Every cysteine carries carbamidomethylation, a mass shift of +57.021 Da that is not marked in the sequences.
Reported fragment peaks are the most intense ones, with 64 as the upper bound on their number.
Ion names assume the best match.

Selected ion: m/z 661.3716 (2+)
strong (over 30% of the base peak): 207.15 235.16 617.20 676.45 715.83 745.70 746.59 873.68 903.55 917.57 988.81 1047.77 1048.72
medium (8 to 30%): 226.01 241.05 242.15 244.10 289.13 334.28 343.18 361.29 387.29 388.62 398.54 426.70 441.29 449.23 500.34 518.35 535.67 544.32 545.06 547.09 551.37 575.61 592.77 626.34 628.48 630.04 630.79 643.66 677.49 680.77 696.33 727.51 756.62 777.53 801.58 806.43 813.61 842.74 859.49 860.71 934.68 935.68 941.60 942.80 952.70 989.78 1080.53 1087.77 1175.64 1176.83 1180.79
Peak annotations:
- a2, 207.15
- b2, 235.16
- b3, 334.28
- y3, 388.62
- b4, 449.23
- y4-NH3, 500.34
- y5-H2O, 628.48
- b6, 676.45
- y6-H2O, 727.51
- y6, 745.70
- y6 M+1, 746.59
- y7, 873.68
- b8-NH3, 917.57
- b8, 934.68
- y8, 988.81
- y8 M+1, 989.78
- b9, 1047.77
- b9 M+1, 1048.72
- y9, 1087.77
- b10, 1175.64
- b10 M+1, 1176.83
Peptide call: AYVDKVEELKK (confident, 99%)
PTMs: none | Calculated monoisotopic mass: 1320.7289 Da | Matched intensity: 49% | Stretches of unproven order: A1-Y2

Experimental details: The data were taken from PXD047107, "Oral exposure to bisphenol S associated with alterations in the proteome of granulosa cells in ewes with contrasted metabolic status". Derived from Ovis aries. The sample: strain: Ile-de-France; material: granulosa cells from preovulatory follicles; fraction: gel band 4. Digestion protease: trypsin. Data were collected on LTQ Orbitrap Velos. The fragment scans are low resolution (about ±0.5 m/z).